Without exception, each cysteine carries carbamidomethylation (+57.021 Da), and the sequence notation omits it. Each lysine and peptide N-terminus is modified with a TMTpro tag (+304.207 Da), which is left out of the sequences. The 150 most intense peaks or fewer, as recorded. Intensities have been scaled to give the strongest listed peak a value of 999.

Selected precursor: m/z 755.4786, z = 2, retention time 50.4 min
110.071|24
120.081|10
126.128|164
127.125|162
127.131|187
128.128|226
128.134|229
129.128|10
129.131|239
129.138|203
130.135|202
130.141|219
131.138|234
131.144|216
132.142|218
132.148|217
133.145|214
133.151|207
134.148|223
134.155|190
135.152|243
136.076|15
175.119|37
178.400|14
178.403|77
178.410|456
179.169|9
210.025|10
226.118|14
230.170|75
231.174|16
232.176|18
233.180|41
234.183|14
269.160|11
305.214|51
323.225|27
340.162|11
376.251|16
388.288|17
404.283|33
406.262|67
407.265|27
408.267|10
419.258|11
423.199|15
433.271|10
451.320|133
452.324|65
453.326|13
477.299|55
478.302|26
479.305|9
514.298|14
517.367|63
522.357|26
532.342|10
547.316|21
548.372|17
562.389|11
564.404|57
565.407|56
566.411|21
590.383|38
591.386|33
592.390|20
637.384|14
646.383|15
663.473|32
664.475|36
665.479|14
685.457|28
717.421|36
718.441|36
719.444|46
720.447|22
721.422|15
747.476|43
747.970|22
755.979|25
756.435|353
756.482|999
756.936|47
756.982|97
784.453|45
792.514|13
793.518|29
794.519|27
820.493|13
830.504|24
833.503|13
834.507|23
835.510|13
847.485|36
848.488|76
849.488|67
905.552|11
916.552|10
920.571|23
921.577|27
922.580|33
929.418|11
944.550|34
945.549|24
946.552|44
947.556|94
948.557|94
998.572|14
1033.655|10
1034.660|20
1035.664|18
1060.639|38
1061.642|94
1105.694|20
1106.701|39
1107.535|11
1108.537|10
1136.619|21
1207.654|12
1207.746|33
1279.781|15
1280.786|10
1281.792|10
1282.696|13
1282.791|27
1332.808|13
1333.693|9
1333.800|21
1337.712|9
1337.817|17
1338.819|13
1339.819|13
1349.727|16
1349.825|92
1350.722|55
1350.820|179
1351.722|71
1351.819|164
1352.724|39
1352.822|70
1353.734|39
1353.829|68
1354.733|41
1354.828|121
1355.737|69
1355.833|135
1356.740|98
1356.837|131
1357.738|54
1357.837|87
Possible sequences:
  TALQEVLK	0.90
PTMs: only the fixed ones | Precursor mass error: +0.2 ppm | Explained intensity: 44% | Protein: Small ribosomal subunit protein eS12 (RPS12, P25398) | Residues: 16-23 | Precursor neutral mass: 1508.943 Da
Annotated peaks: 135.152 is tag reporter, 129.131 is tag reporter, 131.138 is tag reporter, 128.134 is tag reporter, 128.128 is tag reporter, 134.148 is tag reporter, 130.141 is tag reporter, 132.142 is tag reporter, 132.148 is tag reporter, 131.144 is tag reporter, 133.145 is tag reporter, 133.151 is tag reporter, 129.138 is tag reporter, 130.135 is tag reporter, 134.155 is tag reporter, 127.131 is tag reporter, 126.128 is tag reporter, 127.125 is tag reporter, 451.320 is y1, 406.262 is b1, 452.324 is y1 iso1, 564.404 is y2, 477.299 is b2, 305.214 is cleaved tag, 946.552 is b6, 590.383 is b3, 847.485 is b5, 718.441 is b4, 663.473 is y3, 407.265 is b1 iso1, 921.577 is y5 iso1, 478.302 is b2 iso1, 920.571 is y5, 792.514 is y4, 453.326 is y1 iso2, 562.389 is a3, 408.267 is b1 iso2, 1033.655 is y6, 129.128 is tag reporter, 479.305 is b2 iso2

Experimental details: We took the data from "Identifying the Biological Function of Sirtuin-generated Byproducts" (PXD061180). The specimen is from Homo sapiens. The protease here was trypsin. Instrument: Orbitrap Fusion Lumos; fragmentation: HCD.